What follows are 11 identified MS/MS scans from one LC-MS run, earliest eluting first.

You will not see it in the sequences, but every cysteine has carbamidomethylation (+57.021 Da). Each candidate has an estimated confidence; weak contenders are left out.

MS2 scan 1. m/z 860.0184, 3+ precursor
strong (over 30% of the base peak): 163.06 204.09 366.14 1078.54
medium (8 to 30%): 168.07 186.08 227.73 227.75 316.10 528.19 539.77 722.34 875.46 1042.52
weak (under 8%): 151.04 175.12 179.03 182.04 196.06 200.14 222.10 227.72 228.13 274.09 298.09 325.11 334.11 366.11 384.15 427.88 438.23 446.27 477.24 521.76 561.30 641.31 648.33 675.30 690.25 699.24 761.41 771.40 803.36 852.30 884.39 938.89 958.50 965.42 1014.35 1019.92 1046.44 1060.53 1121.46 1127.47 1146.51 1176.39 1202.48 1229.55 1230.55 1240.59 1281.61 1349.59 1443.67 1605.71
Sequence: N[+1702.5813]LSDSLAR (prob. 90%)
Intensity explained: 64%
What each peak is: 175.12 -> y1, 446.27 -> y4, 561.30 -> y5, 648.33 -> y6, 761.41 -> y7, 228.13 -> b2, 200.14 -> a2, 168.07 -> oxonium HexNAc-2H2O, 186.08 -> oxonium HexNAc-H2O, 204.09 -> oxonium HexNAc, 366.14 -> oxonium HexHexNAc, 427.88 -> Y2+++, 438.23 -> Y0++, 528.19 -> oxonium Hex2HexNAc, 539.77 -> Y1++, 641.31 -> Y2++, 722.34 -> Y3++, 803.36 -> Y4++, 875.46 -> Y0, 884.39 -> Y5++, 1078.54 -> Y1, 1281.61 -> Y2, 1443.67 -> Y3, 1605.71 -> Y4

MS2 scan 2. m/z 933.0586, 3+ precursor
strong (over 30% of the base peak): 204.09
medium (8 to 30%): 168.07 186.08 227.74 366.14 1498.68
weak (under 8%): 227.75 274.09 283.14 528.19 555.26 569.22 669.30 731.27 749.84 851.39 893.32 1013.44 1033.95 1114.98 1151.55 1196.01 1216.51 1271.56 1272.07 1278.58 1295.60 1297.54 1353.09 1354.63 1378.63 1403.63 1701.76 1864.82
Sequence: GSPGQTVN[+1501.5553]FTCK (prob. 90%)
Intensity explained: 76%
What each peak is: 555.26 -> y4, 669.30 -> y5, 1151.55 -> y10, 168.07 -> oxonium HexNAc-2H2O, 186.08 -> oxonium HexNAc-H2O, 204.09 -> oxonium HexNAc, 366.14 -> oxonium HexHexNAc, 528.19 -> oxonium Hex2HexNAc, 749.84 -> Y1++, 851.39 -> Y2++, 1013.44 -> Y4++, 1295.60 -> Y0, 1498.68 -> Y1, 1701.76 -> Y2, 283.14 -> int(PGQ)

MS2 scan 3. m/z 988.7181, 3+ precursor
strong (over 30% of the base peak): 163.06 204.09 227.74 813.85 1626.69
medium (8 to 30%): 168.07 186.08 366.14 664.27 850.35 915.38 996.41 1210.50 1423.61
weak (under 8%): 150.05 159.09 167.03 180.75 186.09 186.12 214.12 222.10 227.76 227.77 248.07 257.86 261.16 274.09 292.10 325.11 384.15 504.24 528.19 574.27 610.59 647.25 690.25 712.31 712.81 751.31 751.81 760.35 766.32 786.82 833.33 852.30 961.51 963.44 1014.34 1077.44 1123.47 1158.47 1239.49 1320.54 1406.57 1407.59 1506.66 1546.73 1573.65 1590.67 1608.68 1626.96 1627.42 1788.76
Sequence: NVSCLWCNENK with an N-glycan of about 1541 Da, composition not settled (prob. 90%)
What each peak is: 261.16 -> y2, 504.24 -> y4, 664.27 -> y5, 850.35 -> y6, 963.44 -> y7, 1123.47 -> y8, 1210.50 -> y9, 214.12 -> b2, 574.27 -> b5, 760.35 -> b6, 647.25 -> y5-NH3, 833.33 -> y6-NH3, 186.12 -> a2, 168.07 -> oxonium HexNAc-2H2O, 186.08 -> oxonium HexNAc-H2O, 204.09 -> oxonium HexNAc, 366.14 -> oxonium HexHexNAc, 528.19 -> oxonium Hex2HexNAc, 610.59 -> Y2+++, 712.31 -> Y0++, 813.85 -> Y1++, 915.38 -> Y2++, 996.41 -> Y3++, 1077.44 -> Y4++, 1158.47 -> Y5++, 1423.61 -> Y0, 1626.69 -> Y1, 248.07 -> int(SC), 159.09 -> immonium W, 712.81 -> Y0++ iso1

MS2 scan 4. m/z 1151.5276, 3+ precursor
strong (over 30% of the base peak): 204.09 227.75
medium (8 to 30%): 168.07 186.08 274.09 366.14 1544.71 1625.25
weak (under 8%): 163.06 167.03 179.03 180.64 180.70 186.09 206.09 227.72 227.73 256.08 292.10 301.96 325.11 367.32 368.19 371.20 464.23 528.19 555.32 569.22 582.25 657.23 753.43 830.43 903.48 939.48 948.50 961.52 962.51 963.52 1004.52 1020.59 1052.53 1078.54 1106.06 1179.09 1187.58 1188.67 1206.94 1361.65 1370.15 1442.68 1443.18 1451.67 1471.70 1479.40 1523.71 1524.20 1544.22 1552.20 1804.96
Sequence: GNLSSSAPAPAVPTALHSK carrying about 1648 Da of N-glycan of unsettled composition (prob. 90%)
What each peak is: 371.20 -> y3, 753.43 -> y7, 1020.59 -> y10, 1188.67 -> y12, 1052.53 -> b12, 168.07 -> oxonium HexNAc-2H2O, 186.08 -> oxonium HexNAc-H2O, 204.09 -> oxonium HexNAc, 366.14 -> oxonium HexHexNAc, 528.19 -> oxonium Hex2HexNAc, 1004.52 -> Y1++, 1106.06 -> Y2++, 1179.09 -> Y2+Fuc++, 1804.96 -> Y0

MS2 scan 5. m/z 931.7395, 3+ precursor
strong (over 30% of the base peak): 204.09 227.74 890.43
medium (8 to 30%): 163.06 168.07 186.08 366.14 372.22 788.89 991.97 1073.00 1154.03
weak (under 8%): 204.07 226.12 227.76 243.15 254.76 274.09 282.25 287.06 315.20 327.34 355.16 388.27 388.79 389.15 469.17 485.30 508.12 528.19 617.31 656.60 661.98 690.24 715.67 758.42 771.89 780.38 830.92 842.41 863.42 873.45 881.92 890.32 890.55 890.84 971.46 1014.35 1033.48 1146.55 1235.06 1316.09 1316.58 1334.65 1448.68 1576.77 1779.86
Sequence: KN[+1216.4229]STLCDLCIGPAK (prob. 90%)
Intensity explained: 69%
What each peak is: 315.20 -> y3, 372.22 -> y4, 485.30 -> y5, 758.42 -> y7, 873.45 -> y8, 1033.48 -> y9, 1146.55 -> y10, 1334.65 -> y12, 1448.68 -> y13, 243.15 -> b2, 226.12 -> b2-NH3, 168.07 -> oxonium HexNAc-2H2O, 186.08 -> oxonium HexNAc-H2O, 204.09 -> oxonium HexNAc, 366.14 -> oxonium HexHexNAc, 528.19 -> oxonium Hex2HexNAc, 715.67 -> Y3+++, 788.89 -> Y0++, 890.43 -> Y1++, 991.97 -> Y2++, 1073.00 -> Y3++, 1154.03 -> Y4++, 1235.06 -> Y5++, 1576.77 -> Y0, 1779.86 -> Y1, 389.15 -> int(LCD)

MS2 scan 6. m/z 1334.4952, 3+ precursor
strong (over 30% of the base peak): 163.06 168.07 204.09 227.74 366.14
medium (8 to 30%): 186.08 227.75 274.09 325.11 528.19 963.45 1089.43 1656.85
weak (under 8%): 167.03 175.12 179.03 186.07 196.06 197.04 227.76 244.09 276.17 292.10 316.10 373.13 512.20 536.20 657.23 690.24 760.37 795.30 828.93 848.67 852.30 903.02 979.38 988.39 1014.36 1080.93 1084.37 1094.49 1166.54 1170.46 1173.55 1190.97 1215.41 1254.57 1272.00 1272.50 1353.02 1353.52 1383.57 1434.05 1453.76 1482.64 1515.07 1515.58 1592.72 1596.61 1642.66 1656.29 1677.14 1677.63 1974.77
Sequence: DQEYCVCEMPCNLTR, glycosylated (about 2027 Da of glycan, composition uncertain) (prob. 90%)
What each peak is: 175.12 -> y1, 276.17 -> y2, 760.37 -> y6, 244.09 -> b2, 373.13 -> b3, 536.20 -> b4, 795.30 -> b6, 1084.37 -> b8, 1215.41 -> b9, 168.07 -> oxonium HexNAc-2H2O, 186.08 -> oxonium HexNAc-H2O, 204.09 -> oxonium HexNAc, 366.14 -> oxonium HexHexNAc, 528.19 -> oxonium Hex2HexNAc, 1089.43 -> Y1++, 1190.97 -> Y2++, 1272.00 -> Y3++, 1353.02 -> Y4++, 1434.05 -> Y5++, 1974.77 -> Y0, 1272.50 -> Y3++ iso1, 1353.52 -> Y4++ iso1

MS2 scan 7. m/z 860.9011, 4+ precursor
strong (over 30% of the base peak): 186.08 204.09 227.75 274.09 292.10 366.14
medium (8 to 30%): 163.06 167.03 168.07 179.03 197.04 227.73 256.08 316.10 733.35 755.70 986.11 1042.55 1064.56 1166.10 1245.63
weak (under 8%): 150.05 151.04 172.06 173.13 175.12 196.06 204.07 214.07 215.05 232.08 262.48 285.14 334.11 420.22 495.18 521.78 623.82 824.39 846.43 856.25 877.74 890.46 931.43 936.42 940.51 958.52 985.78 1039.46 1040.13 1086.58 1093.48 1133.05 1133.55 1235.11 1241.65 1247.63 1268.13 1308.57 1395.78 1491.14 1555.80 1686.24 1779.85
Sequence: TVLTGTSVQAQPVLPTDSASR, carrying O-linked sugar of composition HexNAc2Hex2NeuAc2 (+1312.455 Da) at an undetermined site (prob. 90%)
What each peak is: 175.12 -> y1, 420.22 -> y4, 733.35 -> y7, 846.43 -> y8, 1042.55 -> y10, 521.78 -> y10++, 1241.65 -> y12, 1555.80 -> y15, 958.52 -> b10, 1086.58 -> b11, 1395.78 -> b14, 940.51 -> b10-H2O, 173.13 -> a2, 168.07 -> oxonium HexNAc-2H2O, 186.08 -> oxonium HexNAc-H2O, 204.09 -> oxonium HexNAc, 274.09 -> oxonium NeuAc-H2O, 292.10 -> oxonium NeuAc, 366.14 -> oxonium HexHexNAc, 1064.56 -> Y0++, 1166.10 -> Y1++

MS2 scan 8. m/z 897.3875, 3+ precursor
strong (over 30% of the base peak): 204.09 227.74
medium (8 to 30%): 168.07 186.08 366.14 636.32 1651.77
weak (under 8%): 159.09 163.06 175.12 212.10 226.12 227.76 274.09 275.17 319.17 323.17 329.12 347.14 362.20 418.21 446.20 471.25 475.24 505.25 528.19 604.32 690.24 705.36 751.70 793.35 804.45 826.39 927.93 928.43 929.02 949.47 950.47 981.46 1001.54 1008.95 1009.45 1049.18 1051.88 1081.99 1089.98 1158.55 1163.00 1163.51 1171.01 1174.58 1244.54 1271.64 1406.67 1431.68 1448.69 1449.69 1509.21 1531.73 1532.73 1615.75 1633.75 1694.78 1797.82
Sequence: ETWNN[+1241.4545]VTVWGSR (prob. 90%)
Intensity explained: 60%
What each peak is: 175.12 -> y1, 319.17 -> y3, 505.25 -> y4, 604.32 -> y5, 705.36 -> y6, 168.07 -> oxonium HexNAc-2H2O, 186.08 -> oxonium HexNAc-H2O, 204.09 -> oxonium HexNAc, 366.14 -> oxonium HexHexNAc, 528.19 -> oxonium Hex2HexNAc, 826.39 -> Y1++, 927.93 -> Y2++, 1008.95 -> Y3++, 1089.98 -> Y4++, 1171.01 -> Y5++, 1448.69 -> Y0, 1651.77 -> Y1, 1797.82 -> Y1+Fuc, 159.09 -> immonium W, 928.43 -> Y2++ iso1, 1009.45 -> Y3++ iso1, 1449.69 -> Y0 iso1

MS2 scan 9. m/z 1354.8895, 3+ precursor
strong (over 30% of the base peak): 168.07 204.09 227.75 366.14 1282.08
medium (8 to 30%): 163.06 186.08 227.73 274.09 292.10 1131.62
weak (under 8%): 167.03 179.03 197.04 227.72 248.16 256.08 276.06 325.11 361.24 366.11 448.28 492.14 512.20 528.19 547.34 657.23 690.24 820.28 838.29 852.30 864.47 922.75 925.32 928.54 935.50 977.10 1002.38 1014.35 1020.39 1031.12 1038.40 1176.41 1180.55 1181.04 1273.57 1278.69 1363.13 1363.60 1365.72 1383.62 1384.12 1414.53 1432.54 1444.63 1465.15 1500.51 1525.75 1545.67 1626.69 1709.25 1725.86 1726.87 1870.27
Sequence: TDCDSSTASLCSFPVANVSLTK plus an N-glycan near 1703 Da; its composition is open (prob. 90%)
What each peak is: 248.16 -> y2, 361.24 -> y3, 448.28 -> y4, 547.34 -> y5, 928.54 -> y9, 492.14 -> b4, 838.29 -> b8, 925.32 -> b9, 1038.40 -> b10, 1432.54 -> b13, 820.28 -> b8-H2O, 1020.39 -> b10-H2O, 1414.53 -> b13-H2O, 168.07 -> oxonium HexNAc-2H2O, 186.08 -> oxonium HexNAc-H2O, 204.09 -> oxonium HexNAc, 366.14 -> oxonium HexHexNAc, 528.19 -> oxonium Hex2HexNAc, 922.75 -> Y2+++, 1180.55 -> Y0++, 1282.08 -> Y1++, 1383.62 -> Y2++, 1545.67 -> Y4++, 1626.69 -> Y5++, 276.06 -> int(DC), 1181.04 -> Y0++ iso1, 1384.12 -> Y2++ iso1

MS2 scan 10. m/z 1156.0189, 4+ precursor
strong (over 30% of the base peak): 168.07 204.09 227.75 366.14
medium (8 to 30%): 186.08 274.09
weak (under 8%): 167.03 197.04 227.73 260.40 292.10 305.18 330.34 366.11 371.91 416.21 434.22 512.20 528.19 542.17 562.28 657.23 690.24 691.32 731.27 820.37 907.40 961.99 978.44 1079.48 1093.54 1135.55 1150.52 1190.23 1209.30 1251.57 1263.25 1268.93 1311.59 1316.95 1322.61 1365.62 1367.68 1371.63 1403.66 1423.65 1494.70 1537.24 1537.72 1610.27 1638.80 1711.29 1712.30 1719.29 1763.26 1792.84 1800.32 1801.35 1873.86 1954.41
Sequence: LHPNVTLDGESLVATATATASEEQEGTK, glycosylated (about 1752 Da of glycan, composition uncertain) (prob. 90%)
What each peak is: 305.18 -> y3, 434.22 -> y4, 562.28 -> y5, 691.32 -> y6, 820.37 -> y7, 907.40 -> y8, 978.44 -> y9, 1079.48 -> y10, 1150.52 -> y11, 1251.57 -> y12, 1322.61 -> y13, 1423.65 -> y14, 1494.70 -> y15, 416.21 -> y4-H2O, 168.07 -> oxonium HexNAc-2H2O, 186.08 -> oxonium HexNAc-H2O, 204.09 -> oxonium HexNAc, 274.09 -> oxonium NeuAc-H2O, 292.10 -> oxonium NeuAc, 366.14 -> oxonium HexHexNAc, 528.19 -> oxonium Hex2HexNAc, 657.23 -> oxonium HexHexNAcNeuAc, 1719.29 -> Y3++, 1800.32 -> Y4++

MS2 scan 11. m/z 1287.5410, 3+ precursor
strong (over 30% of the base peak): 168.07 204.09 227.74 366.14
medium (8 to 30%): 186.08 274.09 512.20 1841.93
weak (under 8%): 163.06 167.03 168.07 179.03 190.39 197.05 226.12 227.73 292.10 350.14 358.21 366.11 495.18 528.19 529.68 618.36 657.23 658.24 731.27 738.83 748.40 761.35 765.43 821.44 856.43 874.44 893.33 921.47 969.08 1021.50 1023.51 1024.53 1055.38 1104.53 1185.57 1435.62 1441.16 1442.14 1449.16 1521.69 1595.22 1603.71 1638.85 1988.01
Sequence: MTQESALIFPFLNK, glycosylated (about 2222 Da of glycan, composition uncertain) (prob. 90%)
What each peak is: 618.36 -> y5, 765.43 -> y6, 761.35 -> b7, 874.44 -> b8, 1021.50 -> b9, 748.40 -> y6-NH3, 856.43 -> b8-H2O, 168.07 -> oxonium HexNAc-2H2O, 186.08 -> oxonium HexNAc-H2O, 204.09 -> oxonium HexNAc, 274.09 -> oxonium NeuAc-H2O, 292.10 -> oxonium NeuAc, 366.14 -> oxonium HexHexNAc, 512.20 -> oxonium HexHexNAcFuc, 528.19 -> oxonium Hex2HexNAc, 657.23 -> oxonium HexHexNAcNeuAc, 921.47 -> Y1++, 1638.85 -> Y0, 1841.93 -> Y1, 358.21 -> int(IFP)

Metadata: Proteins were cut into peptides with trypsin. Note that fragmentation was by HCD.